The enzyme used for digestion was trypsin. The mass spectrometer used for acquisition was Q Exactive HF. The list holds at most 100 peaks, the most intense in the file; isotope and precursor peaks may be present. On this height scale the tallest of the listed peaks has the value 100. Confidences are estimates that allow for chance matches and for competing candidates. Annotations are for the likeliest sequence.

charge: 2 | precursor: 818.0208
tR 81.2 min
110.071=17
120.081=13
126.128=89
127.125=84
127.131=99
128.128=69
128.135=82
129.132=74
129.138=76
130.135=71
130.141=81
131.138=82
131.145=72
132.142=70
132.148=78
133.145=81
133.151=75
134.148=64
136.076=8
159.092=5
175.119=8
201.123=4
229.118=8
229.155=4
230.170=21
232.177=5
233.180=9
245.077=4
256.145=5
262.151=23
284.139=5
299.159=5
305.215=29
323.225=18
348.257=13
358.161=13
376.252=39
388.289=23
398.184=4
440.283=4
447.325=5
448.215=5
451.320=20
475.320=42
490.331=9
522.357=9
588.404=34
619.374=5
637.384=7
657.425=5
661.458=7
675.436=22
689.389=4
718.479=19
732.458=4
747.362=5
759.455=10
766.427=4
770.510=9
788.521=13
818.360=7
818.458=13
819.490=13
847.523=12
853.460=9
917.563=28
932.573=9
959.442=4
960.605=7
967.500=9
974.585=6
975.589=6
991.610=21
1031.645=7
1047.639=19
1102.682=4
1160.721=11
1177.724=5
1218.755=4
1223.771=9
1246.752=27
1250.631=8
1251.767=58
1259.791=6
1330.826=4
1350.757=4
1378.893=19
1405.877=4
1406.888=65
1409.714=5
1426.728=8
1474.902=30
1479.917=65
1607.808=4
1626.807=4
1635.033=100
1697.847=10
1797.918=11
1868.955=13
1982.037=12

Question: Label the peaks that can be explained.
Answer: y2 229.155, y3 661.458, y4 718.479, y5 847.523, y6 960.605, y7 1047.639, y8 1160.721, y9 1259.791, b1 376.252, b2 475.320, b3 588.404, b4 675.436, b5 788.521, b6 917.563, b7 974.585, b8 1406.888, b4-H2O 657.425, b5-H2O 770.510, a1 348.257, a2 447.325, a8 1378.893, prec 1635.033, internal-EGK[+304.2071] 619.374, internal-LEGK[+304.2071] 732.458, intact tag 305.215, reporter ion 126.128, reporter ion 127.125, reporter ion 127.131, reporter ion 128.128, reporter ion 128.135, reporter ion 129.132, reporter ion 129.138, reporter ion 130.135, reporter ion 130.141, reporter ion 131.138, reporter ion 131.145, reporter ion 132.142, reporter ion 132.148, reporter ion 133.145, reporter ion 133.151, reporter ion 134.148, b7 iso1 975.589

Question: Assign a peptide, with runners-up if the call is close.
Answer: {"[+304.2071]-AVISLEGK[+304.2071]PL": 0.99}

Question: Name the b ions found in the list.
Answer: b1, b2, b3, b4, b5, b6, b7 and b8.

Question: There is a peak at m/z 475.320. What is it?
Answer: m/z 475.320 corresponds to b2, i.e. the first 2 residues (AV), charge 1+.

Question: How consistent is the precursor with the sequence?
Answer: Error +0.4 ppm vs. calculated m/z 818.0205.

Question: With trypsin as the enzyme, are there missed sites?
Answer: Count: 0.